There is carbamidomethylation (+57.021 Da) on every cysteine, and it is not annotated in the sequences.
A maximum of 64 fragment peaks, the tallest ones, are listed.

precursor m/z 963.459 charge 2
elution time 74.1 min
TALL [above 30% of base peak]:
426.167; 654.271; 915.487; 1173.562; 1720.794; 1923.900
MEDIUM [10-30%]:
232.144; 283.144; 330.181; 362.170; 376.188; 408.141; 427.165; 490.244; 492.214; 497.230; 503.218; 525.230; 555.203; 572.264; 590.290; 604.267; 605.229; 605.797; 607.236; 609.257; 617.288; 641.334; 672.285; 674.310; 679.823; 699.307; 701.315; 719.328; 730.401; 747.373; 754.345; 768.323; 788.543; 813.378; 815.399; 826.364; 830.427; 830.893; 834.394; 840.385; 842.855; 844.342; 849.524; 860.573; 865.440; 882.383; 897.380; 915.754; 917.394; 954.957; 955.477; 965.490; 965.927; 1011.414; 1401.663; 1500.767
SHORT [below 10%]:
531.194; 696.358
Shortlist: {"YDFVEVEEPSDGTILGR": "probable"}
Molecular formula: C85H128N20O31; Calculated mass: 1924.9054 Da; Cleavages seen: 7 of 16; Protein's organism: Bos taurus; Measured neutral mass: 1924.903 Da
Peak identities: y9 915.49 | b5 654.27 | y11 1173.56 | b3 426.17 | b4 525.23 | y13 1401.66 | b7 882.38 | y2 232.14 | b8 1011.41 | y14 1500.77 | precursor-NH3++ 954.96 | internal-DFV 362.17 | y15-H2O++ 815.40

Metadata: The specimen is from Bos taurus. The proteins were cleaved with trypsin. Which instrument? timsTOF Pro.